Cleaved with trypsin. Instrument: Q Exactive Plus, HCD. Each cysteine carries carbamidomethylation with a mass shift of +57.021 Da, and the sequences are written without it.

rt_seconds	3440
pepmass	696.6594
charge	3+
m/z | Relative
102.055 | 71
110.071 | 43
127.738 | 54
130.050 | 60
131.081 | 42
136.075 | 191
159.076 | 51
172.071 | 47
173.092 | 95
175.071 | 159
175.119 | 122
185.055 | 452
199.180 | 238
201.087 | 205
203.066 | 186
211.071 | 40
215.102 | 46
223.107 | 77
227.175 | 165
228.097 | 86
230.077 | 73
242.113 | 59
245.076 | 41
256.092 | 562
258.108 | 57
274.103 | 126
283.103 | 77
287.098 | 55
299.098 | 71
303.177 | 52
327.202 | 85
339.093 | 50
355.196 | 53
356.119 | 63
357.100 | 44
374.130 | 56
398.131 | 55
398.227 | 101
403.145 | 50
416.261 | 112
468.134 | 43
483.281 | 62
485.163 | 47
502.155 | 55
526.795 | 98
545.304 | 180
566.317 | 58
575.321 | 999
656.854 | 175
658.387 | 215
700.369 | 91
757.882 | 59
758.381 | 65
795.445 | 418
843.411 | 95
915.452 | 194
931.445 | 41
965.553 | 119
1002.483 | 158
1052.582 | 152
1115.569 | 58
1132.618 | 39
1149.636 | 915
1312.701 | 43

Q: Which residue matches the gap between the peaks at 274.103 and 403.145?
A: Observed 129.042, residue mass 129.043, matched to glutamate (E).

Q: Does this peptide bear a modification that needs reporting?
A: No, none to report.

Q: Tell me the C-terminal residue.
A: That is arginine (R).

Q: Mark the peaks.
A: y1 +R (175.119), y2 +Q (303.177), y3 +L (416.261), y4 +E (545.304), y5 +L (658.387), y6 +H (795.445), y6 2+ (398.227), y8 +GI (965.553), y8 2+ (483.281), y9 +S (1052.582), y9 2+ (526.795), y10 +P (1149.636), y10 2+ (575.321), y11 +Y (1312.701), y11 2+ (656.854), y12 2+ +S (700.369), y13 2+ +D (757.882), y15 2+ +GN (843.411), b2 +DS (203.066), b3 +A (274.103), b4 +E (403.145), y10-NH3 (1132.618), y10-H2O 2+ (566.317), b2-H2O (185.055), b3-H2O (256.092), a2 (175.071), internal-SA-CO (131.081), internal-SA (159.076), internal-GN (172.071), internal-AE-CO (173.092), internal-AE (201.087), internal-ND (230.077), internal-PSG (242.113), internal-AEG (258.108), internal-GND (287.098), internal-PSGI (355.196), internal-GNDS (374.130), imm. E (102.055), imm. H (110.071), imm. Y (136.075), y13 2+ isotope (758.381)

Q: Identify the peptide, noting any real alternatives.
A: DSAEGNDSYPSGIHLELQR, very strong

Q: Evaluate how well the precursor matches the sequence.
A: The theoretical value, m/z 696.6591, yields a relative error of +0.4 ppm.